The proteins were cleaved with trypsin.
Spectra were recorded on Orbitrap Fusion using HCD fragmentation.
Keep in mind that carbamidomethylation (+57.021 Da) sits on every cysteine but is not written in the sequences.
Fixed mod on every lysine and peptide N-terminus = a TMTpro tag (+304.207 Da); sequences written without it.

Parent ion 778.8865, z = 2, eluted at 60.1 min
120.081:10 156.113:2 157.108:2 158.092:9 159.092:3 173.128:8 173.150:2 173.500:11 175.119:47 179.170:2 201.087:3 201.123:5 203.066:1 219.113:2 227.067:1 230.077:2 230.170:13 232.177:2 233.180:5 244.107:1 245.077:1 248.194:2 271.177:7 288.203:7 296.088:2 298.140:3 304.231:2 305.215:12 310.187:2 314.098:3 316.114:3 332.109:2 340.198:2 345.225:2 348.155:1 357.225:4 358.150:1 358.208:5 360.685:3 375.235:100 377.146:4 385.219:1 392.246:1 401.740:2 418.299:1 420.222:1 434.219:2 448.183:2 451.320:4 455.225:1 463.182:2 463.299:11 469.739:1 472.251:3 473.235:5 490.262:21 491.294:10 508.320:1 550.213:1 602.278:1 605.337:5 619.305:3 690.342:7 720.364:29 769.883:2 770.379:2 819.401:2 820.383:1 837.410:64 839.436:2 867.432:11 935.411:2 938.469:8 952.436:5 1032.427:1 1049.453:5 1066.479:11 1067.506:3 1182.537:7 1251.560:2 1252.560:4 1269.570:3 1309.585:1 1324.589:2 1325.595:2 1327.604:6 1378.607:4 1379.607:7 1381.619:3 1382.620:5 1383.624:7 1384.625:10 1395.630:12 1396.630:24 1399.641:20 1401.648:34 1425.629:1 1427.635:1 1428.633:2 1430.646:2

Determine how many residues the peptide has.
The peptide has 10 residues.

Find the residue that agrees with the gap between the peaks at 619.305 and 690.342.
The gap is 71.037, which matches alanine (A), residue mass 71.037.

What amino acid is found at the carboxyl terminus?
The residue is arginine (R).

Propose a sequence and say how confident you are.
WNDFAEDSLR - 0.99

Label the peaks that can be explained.
120.08 F immonium, 157.11 y1-18, 158.09 y1-17, 159.09 W immonium, 173.13 internal-SL-28, 175.12 y1, 201.09 internal-AE, 201.12 internal-SL, 203.07 internal-DS, 219.11 internal-FA, 227.07 internal-ED-18, 230.08 internal-ND, 245.08 internal-ED, 271.18 y2-17, 288.20 y2, 305.22 intact tag, 314.10 internal-EDS-18, 316.11 internal-AED, 332.11 internal-EDS, 348.16 internal-FAE, 357.23 y3-18, 358.21 y3-17, 375.24 y3, 377.15 internal-NDF, 448.18 internal-NDFA, 463.18 internal-DFAE, 463.30 a1, 472.25 y4-18, 473.24 y4-17, 490.26 y4, 491.29 b1, 602.28 y5-17, 605.34 b2, 619.31 y5, 690.34 y6, 720.36 b3, 769.88 parent-18(2+), 770.38 parent-17(2+), 819.40 y7-18, 820.38 y7-17, 837.41 y7, 839.44 a4, 867.43 b4, 935.41 y8-17, 938.47 b5, 952.44 y8, 1049.45 y9-17, 1066.48 y9, 1067.51 b6, 1182.54 b7, 1251.56 b8-18, 1269.57 b8

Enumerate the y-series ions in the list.
y1, y2, y3, y4, y5, y6, y7, y8 and y9.

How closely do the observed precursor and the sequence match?
Since the calculated m/z is 778.8869, the error works out to -0.5 ppm.

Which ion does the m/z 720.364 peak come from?
m/z 720.364 corresponds to b3, i.e. the first 3 residues (WND), charge 1+.